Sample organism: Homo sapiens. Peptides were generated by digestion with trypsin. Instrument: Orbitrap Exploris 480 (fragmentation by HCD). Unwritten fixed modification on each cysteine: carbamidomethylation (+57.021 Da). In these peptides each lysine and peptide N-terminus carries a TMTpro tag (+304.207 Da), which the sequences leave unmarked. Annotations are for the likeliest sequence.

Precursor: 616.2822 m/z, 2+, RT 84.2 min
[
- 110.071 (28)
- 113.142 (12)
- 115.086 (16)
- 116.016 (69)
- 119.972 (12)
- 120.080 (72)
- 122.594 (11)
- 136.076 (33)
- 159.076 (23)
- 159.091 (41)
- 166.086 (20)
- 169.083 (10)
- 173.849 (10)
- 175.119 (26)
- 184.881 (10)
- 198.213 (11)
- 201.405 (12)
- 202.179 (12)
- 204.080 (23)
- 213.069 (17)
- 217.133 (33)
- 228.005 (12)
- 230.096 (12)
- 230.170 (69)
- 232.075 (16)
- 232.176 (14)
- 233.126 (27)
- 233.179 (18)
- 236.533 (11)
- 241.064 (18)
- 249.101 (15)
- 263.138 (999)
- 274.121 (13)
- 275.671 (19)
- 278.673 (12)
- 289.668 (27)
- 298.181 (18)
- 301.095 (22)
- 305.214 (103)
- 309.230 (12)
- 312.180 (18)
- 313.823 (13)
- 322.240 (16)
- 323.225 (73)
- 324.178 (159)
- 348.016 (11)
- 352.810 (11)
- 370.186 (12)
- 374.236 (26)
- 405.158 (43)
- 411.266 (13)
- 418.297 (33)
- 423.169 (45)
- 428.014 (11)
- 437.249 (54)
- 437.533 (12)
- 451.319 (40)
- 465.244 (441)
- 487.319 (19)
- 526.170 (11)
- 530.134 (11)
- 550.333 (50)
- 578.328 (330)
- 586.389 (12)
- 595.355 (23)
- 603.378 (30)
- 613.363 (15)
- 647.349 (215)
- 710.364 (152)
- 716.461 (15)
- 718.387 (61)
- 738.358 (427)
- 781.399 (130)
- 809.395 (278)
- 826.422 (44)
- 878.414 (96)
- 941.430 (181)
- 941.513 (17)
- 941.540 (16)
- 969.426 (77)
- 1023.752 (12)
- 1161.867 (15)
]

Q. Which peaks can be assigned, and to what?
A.
  166.09 y1
  263.14 y2
  423.17 y3
  465.24 b1
  578.33 b2
  738.36 b3
  809.40 b4
  969.43 b5
  405.16 y3-H2O
  437.25 a1
  550.33 a2
  710.36 a3
  781.40 a4
  941.43 a5
  204.08 int. CA-CO
  232.08 int. CA
  274.12 int. LC
  120.08 F immonium
  305.21 tag ion

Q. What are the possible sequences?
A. CLCACPF [0.98]

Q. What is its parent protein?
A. Complement component C9 (C9, P02748), residues 526 to 532.

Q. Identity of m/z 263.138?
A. m/z 263.138, ion y2, the last 2 residues (PF), charge 1+.